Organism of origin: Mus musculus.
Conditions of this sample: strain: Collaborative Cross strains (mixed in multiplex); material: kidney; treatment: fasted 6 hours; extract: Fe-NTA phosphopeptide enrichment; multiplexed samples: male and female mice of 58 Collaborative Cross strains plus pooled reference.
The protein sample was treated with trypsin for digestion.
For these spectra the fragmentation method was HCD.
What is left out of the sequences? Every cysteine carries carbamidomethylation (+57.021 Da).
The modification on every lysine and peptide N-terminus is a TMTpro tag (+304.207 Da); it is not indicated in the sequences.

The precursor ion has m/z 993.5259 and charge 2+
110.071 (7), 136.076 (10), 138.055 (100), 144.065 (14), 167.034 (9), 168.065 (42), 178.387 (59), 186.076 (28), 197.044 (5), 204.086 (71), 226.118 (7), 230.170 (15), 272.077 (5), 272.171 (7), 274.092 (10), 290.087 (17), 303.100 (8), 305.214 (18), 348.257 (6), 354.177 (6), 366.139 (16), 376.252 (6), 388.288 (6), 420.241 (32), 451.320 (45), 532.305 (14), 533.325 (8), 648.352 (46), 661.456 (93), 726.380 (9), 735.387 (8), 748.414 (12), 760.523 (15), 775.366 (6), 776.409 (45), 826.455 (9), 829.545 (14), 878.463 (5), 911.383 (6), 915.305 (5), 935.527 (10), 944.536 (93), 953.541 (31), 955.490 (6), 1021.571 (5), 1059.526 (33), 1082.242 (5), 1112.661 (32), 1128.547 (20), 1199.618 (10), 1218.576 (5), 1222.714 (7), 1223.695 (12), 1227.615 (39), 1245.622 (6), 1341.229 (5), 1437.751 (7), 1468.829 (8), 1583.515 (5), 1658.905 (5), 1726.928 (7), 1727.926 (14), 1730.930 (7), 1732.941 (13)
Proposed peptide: DLDQPADS(ph)VPLK
Conf.: 0.99
Other contenders: none
Error: +0.2 ppm
Intensity explained: 39%
Bonds covered: 8 of 11
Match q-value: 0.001
Protein's organism: Mus musculus
Annotation:
661.46 → y3+
648.35 → b3+
451.32 → y1+
776.41 → b4+
1227.62 → b9-H3PO4+
1059.53 → b7+
420.24 → b1+
1112.66 → y8-H3PO4+
1128.55 → b8-H3PO4+
305.21 → whole tag
760.52 → y4+
829.55 → y5-H3PO4+
748.41 → a4+
533.33 → b2+
1468.83 → y11-H3PO4+
1437.75 → b11-H3PO4+
226.12 → int. QP